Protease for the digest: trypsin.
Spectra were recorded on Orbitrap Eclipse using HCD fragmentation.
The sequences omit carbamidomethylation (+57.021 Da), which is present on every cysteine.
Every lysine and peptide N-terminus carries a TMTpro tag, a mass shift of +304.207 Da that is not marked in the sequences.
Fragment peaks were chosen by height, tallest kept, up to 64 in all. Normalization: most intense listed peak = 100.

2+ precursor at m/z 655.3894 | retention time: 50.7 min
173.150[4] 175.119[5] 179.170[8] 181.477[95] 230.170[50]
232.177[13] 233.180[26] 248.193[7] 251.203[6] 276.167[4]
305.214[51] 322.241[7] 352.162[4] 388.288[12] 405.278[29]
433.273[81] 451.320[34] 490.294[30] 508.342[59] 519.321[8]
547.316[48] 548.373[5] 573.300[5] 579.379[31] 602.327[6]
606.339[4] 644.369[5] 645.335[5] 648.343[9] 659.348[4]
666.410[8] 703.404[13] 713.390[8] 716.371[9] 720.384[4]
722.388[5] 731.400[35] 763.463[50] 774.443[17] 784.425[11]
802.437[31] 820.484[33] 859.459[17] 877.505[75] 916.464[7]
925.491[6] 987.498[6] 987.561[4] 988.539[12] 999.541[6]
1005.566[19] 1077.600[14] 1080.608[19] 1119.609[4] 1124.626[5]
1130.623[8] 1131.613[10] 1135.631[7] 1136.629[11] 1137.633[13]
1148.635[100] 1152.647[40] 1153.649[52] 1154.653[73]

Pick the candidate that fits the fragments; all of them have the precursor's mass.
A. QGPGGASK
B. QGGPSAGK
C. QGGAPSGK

B (QGGPSAGK). Match counts for b and y ions: 8 for A, 14 for B and 10 for C.

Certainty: 0.99
Fragment annotation: tag ion 305.214; a_1 405.278; b_1 433.273; y_1 451.320; b_2 490.294; y_2 508.342; a_3 519.321; b_3 547.316; y_3 579.379; b_4 644.369; y_4 666.410; a_5 703.404; b_5-H2O 713.390; b_5 731.400; y_5 763.463; a_6 774.443; b_6-H2O 784.425; b_6 802.437; y_6 820.484; b_7 859.459; y_7 877.505